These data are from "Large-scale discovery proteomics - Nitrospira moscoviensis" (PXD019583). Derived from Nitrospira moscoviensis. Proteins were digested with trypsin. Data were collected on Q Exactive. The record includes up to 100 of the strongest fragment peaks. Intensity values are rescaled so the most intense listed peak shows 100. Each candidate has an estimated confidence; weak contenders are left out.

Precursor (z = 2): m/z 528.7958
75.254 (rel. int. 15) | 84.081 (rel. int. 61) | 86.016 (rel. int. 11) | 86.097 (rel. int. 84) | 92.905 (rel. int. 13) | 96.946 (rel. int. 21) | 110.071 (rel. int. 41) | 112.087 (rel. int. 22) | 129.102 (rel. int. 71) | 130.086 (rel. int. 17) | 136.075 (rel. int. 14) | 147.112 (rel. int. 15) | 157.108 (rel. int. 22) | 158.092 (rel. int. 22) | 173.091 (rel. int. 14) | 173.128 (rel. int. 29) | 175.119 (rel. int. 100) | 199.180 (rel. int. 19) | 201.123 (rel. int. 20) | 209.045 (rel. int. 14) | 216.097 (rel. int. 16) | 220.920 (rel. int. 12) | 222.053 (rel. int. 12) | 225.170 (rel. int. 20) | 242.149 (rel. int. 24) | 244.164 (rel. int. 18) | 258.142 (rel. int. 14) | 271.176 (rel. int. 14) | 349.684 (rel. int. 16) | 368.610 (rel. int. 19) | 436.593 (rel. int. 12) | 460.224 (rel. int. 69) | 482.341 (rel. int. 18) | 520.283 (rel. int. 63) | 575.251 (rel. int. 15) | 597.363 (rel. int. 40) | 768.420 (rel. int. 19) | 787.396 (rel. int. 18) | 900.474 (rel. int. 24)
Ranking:
- RILVDGNNR (99%)
Mods: none
Molecular formula: C43H77N17O14
Error: -6.2 ppm
Protein match: Putative Ferredoxin-NADP(+) reductase (NITMOv2_2087, A0A0K2GCC5)
Precursor neutral mass: 1055.577 Da
Residues whose order the peaks leave open: L3-V4, G6-N7
Matched peaks:
y1: 175.119
Imm-L/I: 86.097
y4: 460.224
precursor-NH3++: 520.283
b5: 597.363
y8: 900.474
y1-H2O: 157.108
y1-NH3: 158.092
Imm-R-NH3: 112.087
b7: 768.420
y7: 787.396
b4: 482.341
y5: 575.251